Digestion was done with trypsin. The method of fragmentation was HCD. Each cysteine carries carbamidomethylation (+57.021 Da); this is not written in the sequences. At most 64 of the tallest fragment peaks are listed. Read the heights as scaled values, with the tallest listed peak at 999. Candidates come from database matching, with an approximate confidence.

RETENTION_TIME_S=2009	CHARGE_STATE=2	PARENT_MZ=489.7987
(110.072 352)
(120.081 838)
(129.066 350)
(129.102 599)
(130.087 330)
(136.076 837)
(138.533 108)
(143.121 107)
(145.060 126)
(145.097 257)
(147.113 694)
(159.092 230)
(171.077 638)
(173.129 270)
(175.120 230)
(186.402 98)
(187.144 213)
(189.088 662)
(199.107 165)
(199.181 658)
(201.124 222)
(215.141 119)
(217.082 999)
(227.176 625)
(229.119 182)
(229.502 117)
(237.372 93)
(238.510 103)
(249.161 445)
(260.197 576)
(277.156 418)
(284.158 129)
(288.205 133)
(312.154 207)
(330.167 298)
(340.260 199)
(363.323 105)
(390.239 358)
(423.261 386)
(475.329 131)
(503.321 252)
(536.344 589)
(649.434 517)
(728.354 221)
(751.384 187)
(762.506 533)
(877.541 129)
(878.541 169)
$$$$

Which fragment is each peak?
147.11 y1
260.20 y2
423.26 y3
536.34 y4
649.43 y5
877.54 y7
217.08 b2
330.17 b3
129.10 y1-H2O
130.09 y1-NH3
312.15 b3-H2O
189.09 a2
199.18 internal-LI-CO
201.12 internal-DL-CO
227.18 internal-LI
229.12 internal-DL
249.16 internal-IY-CO
277.16 internal-IY
340.26 internal-LII
390.24 internal-IIY
503.32 internal-LIIY
136.08 imm. Y

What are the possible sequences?
TDLIIYIK
Match confidence: near certain